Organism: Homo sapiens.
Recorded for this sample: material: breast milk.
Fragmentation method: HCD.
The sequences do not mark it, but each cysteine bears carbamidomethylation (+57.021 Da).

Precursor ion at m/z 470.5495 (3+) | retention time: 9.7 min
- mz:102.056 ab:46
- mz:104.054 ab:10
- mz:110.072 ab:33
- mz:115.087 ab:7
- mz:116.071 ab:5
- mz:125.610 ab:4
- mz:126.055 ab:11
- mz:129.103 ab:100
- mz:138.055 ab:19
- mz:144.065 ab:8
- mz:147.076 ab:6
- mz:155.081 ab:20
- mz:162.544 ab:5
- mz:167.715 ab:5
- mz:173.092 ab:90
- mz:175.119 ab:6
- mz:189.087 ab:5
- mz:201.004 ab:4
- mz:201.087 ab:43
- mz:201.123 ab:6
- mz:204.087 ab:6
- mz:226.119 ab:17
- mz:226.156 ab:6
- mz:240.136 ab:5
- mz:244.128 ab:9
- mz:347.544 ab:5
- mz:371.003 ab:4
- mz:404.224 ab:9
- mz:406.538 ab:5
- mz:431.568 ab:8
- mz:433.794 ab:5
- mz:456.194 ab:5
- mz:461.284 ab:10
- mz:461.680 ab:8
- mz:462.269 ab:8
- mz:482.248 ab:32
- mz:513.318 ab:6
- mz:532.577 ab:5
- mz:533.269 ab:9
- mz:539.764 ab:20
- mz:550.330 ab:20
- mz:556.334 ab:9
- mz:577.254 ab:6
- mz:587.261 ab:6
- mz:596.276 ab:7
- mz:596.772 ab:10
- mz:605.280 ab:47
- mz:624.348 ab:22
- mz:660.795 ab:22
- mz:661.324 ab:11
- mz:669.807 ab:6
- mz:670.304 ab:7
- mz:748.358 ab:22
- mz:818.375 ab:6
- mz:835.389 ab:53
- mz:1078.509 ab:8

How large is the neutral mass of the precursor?
Taking the proton mass 1.00728 off the m/z and then multiplying by 3 gives 1408.627 Da.

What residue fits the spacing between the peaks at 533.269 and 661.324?
Delta = 128.055; match: glutamine (Q) (residue mass 128.059).

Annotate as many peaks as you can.
ion	m/z
imm(E)	102.056
imm(M)	104.054
a(2)	173.092
y(1)	175.119
b(2)	201.087
int(DK)	244.128
y(3)	404.224
y(8)++	482.248
y(4)	533.269
y(9)++	539.764
y(10)-H2O++	596.276
y(10)-NH3++	596.772
y(10)++	605.280
y(11)-H2O++	660.795
y(5)	661.324
y(11)++	669.807
y(11)++ 13C	670.304
y(6)	748.358
y(7)-NH3	818.375
y(7)	835.389
y(9)	1078.509

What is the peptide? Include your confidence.
AEMDKSSQETQR 0.99

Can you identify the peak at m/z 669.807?
You are looking at y(11)++ at m/z 669.807, which corresponds to the last 11 residues (EMDKSSQETQR), charge 2+.

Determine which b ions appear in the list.
b2.